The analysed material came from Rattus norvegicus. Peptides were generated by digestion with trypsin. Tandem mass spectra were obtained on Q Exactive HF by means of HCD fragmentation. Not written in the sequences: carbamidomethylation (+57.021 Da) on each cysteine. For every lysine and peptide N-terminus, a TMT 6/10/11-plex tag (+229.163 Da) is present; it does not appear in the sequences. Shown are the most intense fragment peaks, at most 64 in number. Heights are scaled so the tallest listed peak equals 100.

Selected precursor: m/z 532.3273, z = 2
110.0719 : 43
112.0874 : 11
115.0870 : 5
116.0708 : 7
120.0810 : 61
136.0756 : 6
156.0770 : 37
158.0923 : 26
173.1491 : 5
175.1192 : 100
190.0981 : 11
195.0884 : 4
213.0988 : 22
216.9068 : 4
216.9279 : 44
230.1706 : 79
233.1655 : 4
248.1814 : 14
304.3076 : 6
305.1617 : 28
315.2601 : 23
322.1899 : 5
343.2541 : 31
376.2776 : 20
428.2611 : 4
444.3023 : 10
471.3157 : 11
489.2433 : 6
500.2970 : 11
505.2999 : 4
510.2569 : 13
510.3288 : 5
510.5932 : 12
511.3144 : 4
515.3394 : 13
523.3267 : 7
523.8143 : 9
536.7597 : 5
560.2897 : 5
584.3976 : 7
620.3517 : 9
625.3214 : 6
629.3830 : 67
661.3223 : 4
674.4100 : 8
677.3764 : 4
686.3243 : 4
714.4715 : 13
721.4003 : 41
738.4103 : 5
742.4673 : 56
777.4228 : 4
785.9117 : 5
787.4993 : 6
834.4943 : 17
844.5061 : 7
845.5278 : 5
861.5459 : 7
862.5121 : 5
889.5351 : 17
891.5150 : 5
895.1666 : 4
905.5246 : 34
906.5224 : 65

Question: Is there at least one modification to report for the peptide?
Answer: No.

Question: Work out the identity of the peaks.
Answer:
ion	m/z
y1 +R	175.1192
y2 +F	322.1899
y5 +ANL	620.3517
y6 +T	721.4003
b1 +I	343.2541
b2 +T	444.3023
b3 +A	515.3394
b4 +N	629.3830
b5 +L	742.4673
b6 +F	889.5351
y1-17	158.0923
y2-17	305.1617
a1	315.2601
a5	714.4715
a6	861.5459
parent-18^2	523.3267
parent-17^2	523.8143
imm. R-17	112.0874
imm. F	120.0810
tag ion	230.1706

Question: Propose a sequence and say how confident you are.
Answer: ITANLFR
Est. probability: 85%
Other possibilities: LTANIFR (confidence 10%)